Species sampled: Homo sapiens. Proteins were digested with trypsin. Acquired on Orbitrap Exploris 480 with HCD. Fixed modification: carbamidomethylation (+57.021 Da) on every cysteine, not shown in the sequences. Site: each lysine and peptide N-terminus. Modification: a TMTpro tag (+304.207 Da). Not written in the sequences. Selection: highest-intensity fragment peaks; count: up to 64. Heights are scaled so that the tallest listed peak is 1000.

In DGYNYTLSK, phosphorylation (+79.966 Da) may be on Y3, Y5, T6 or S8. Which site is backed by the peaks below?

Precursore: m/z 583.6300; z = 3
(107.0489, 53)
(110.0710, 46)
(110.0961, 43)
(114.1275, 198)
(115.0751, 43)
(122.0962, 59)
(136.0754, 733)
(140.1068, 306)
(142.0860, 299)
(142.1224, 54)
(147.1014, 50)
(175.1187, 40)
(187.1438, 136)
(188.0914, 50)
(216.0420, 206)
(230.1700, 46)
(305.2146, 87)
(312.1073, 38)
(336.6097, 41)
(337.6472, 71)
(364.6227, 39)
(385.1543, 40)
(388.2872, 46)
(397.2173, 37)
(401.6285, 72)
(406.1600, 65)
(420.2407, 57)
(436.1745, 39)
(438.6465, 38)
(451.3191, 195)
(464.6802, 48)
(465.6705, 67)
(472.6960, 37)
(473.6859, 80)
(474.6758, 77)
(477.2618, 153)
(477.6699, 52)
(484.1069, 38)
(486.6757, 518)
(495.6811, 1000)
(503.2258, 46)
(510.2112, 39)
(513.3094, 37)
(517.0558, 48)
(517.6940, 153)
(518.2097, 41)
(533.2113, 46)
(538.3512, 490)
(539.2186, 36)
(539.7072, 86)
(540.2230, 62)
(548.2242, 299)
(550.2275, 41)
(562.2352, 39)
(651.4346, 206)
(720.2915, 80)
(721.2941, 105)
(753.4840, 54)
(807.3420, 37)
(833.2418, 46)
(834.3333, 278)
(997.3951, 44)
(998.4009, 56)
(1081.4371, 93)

Modification at Y3 explains b3 at 720.2915 and b4 at 834.3333; modification at Y5 does not. ion(s): b3 at 720.2915, b4 at 834.3333 and b5 at 997.3951 | fits: Y3 | does not fit: T6. y2 at 538.3512, y3 at 651.4346 and b4 at 834.3333 can be matched with the modification on Y3, but not with it on S8. So it is Y3: DGY[Phospho]NYTLSK.

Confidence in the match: confident, 99%
Matched peaks: 451.3191 y1; 538.3512 y2; 651.4346 y3; 420.2407 b1; 477.2618 b2; 720.2915 b3; 834.3333 b4; 997.3951 b5; 136.0754 imm. Y; 216.0420 imm. Y(ph); 305.2146 intact tag